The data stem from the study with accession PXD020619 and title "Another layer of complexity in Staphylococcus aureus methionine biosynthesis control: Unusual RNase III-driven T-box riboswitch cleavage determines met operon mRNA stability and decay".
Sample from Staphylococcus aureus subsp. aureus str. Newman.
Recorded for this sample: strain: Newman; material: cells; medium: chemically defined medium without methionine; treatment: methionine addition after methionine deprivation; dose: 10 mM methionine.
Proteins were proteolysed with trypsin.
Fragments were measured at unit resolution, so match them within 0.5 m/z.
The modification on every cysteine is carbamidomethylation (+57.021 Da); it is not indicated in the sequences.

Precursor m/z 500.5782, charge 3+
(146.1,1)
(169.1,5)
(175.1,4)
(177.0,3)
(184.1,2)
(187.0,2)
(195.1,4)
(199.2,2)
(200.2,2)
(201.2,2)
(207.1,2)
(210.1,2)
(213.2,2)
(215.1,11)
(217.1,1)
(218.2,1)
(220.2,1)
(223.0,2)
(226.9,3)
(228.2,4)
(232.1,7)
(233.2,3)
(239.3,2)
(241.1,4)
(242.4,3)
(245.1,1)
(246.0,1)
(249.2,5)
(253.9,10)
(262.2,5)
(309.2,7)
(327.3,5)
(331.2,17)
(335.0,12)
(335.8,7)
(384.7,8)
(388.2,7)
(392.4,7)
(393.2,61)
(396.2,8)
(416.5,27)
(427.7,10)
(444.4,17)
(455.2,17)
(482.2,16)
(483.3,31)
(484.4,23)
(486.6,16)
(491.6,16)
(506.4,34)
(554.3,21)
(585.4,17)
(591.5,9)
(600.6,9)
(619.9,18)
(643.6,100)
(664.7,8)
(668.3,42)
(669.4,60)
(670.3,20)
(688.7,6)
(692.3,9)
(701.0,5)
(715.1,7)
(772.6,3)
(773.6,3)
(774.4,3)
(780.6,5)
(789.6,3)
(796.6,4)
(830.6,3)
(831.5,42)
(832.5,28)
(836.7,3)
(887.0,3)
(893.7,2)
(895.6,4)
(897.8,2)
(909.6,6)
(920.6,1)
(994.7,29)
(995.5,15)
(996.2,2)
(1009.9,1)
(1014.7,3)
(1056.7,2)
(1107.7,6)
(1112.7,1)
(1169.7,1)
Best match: VDPDQLYYLMSR 99%
Chemical formula: C67H102N16O21S
Theoretical neutral mass: 1498.7126 Da
Precursor mass error: +0.1 ppm
Intensity explained: 55%
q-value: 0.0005
Source protein: FeS assembly protein SufD (sufD, A0A0H3KFA1)
Residues: 382-393
Protein's organism: Staphylococcus aureus
Neutral mass: 1498.713 Da
Fragment matches: y1 +R = 175.1 | y2 +S = 262.2 | y3 +M = 393.2 | y4 +L = 506.4 | y4^2+ = 253.9 | y5 +Y = 669.4 | y10^2+ = 643.6 | y11^2+ +D = 701.0 | b2 +VD = 215.1 | b6 = 668.3 | b6^2+ = 335.0 | b7 +Y = 831.5 | b7^2+ = 416.5 | b8 +Y = 994.7 | b9 +L = 1107.7 | b9^2+ = 554.3 | b10^2+ +M = 619.9 | y5 13C = 670.3 | b8 13C = 995.5